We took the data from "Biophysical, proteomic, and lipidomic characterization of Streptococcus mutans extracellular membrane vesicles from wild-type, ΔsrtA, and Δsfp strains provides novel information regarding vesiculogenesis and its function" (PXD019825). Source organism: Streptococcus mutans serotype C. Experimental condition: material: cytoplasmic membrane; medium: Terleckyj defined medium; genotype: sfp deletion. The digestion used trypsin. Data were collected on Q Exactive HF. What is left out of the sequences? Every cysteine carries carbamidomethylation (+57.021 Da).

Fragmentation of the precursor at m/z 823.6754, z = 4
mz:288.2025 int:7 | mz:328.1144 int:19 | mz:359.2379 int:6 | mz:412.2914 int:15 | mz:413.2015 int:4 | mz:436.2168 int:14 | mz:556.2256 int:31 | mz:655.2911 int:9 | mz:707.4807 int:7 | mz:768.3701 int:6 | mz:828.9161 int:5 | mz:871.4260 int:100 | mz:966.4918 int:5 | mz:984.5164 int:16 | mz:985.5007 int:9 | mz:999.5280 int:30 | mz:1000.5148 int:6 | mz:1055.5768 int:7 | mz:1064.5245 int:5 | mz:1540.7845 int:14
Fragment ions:
m/z 288.20: y2
m/z 328.11: internal DPD
m/z 359.24: y3
m/z 412.29: b4
m/z 436.22: y8 2+
m/z 556.23: internal PDDID
m/z 655.29: internal PDDIDV
m/z 707.48: b7
m/z 871.43: y8
m/z 966.49: y9-H2O
m/z 984.52: y9
Proposed peptide: KLGIPVVAM(+15.99)VDTNADPDDIDVIIPANDDAIR 60%